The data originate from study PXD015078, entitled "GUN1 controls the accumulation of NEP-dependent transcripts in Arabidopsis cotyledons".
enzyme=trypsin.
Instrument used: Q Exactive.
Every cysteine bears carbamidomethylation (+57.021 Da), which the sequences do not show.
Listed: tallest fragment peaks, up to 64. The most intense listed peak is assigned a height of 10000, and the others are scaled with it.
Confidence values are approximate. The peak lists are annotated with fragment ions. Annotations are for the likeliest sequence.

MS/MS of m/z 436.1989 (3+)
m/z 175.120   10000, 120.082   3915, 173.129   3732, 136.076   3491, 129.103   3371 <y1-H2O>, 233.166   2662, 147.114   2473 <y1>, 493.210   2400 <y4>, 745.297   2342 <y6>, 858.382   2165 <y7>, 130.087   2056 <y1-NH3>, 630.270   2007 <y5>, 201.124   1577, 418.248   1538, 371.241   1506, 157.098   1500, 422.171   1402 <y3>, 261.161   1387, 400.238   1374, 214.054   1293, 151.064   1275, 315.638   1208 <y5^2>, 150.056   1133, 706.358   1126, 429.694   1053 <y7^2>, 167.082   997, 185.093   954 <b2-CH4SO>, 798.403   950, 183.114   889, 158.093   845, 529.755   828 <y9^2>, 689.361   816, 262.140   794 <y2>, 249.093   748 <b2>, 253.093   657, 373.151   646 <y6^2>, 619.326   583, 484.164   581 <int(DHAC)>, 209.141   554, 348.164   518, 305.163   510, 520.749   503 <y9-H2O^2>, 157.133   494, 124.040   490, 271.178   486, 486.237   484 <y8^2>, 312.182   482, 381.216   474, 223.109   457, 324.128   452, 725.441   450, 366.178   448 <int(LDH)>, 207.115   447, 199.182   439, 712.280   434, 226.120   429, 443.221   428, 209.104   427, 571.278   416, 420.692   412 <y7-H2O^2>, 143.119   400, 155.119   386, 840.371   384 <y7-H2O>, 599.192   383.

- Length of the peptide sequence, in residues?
  It has 11 residues.

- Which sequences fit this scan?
  TM(ox)SLLDHACDK 0.99